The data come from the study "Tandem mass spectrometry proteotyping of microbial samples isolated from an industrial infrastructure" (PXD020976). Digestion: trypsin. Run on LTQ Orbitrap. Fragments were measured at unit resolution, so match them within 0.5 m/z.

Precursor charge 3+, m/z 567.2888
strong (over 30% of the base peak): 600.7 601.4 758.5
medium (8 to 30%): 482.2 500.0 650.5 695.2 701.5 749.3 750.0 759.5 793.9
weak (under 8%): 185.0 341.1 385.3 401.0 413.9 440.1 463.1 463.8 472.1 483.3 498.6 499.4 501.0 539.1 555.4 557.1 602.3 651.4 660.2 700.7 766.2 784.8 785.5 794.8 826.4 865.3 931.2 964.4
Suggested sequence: LADTVGFAVGATHNNGR
How sure: 99%
Mods: none
Calculated mass: 1698.8438 Da
Precursor mass error: +0.5 ppm
Matched intensity: 59%
From protein: Porin (oprB, A0A2P4RBE3)
Protein positions: 365-381
Observed mass: 1698.845 Da
Residues whose order the peaks leave open: D3-T4, F7-A8, A11-R17
Fragment annotation:
385.3  y7 2+
826.4  y8 +G
413.9  y8 2+
463.1  y9 2+ +V
600.7  y12 2+ +GFA
650.5  y13 2+ +V
758.5  y15 2+ +DT
793.9  y16 2+ +A
185.0  b2 +LA
557.1  b6
749.3  y15-H2O 2+
482.2  b5-H2O
500.0  b5 or y15-H2O 3+
483.3  b5-H2O isotope